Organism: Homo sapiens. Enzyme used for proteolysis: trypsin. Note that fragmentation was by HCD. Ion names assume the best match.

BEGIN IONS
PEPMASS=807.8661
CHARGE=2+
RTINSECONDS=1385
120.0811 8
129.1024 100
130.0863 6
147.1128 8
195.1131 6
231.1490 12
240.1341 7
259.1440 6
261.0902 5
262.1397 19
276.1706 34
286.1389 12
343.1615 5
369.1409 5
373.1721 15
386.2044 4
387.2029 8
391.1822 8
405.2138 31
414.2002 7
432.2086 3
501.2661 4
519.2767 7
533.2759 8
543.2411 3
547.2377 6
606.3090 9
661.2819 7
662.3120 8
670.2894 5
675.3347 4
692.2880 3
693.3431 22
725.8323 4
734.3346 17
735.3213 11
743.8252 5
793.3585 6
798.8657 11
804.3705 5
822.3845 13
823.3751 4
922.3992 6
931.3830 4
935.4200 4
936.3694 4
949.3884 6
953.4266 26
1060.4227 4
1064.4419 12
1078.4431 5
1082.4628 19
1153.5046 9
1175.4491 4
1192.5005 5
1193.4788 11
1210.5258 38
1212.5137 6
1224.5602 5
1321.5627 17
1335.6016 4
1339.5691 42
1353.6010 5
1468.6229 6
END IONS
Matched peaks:
147.1128  y1 +K
262.1397  y2 +D
391.1822  y3 +E
519.2767  y4 +K
606.3090  y5 +S
693.3431  y6 +S
822.3845  y7 +E
953.4266  y8 +M
1082.4628  y9 +E
1153.5046  y10 +A
1210.5258  y11 +G
1339.5691  y12 +E
670.2894  y12^2+
734.3346  y13^2+ +K
276.1706  b2 +FK
405.2138  b3 +E
533.2759  b5 +GA
662.3120  b6 +E
793.3585  b7 +M
922.3992  b8 +E
1224.5602  b11 +SSK
1353.6010  b12 +E
1468.6229  b13 +D
129.1024  y1-H2O
130.0863  y1-NH3
373.1721  y3-H2O
501.2661  y4-H2O
675.3347  y6-H2O
804.3705  y7-H2O
935.4200  y8-H2O
1321.5627  y12-H2O
661.2819  y12-H2O^2+
259.1440  b2-NH3
387.2029  b3-H2O
1078.4431  b10-H2O
798.8657  precursor-H2O^2+
261.0902  int EM
386.2044  int KEGA
432.2086  int ESSK
120.0811  immonium F
Possible peptides:
* FKEGAEMESSKEDK: very high, 99%
PTMs: none
Elemental formula: C67H107N17O27S
Theoretical neutral mass: 1613.7243 Da
From protein: Nucleotide exchange factor SIL1 (SIL1, Q9H173)
Protein's organism: Homo sapiens
Precursor neutral mass: 1613.718 Da
Order not shown by the fragments: none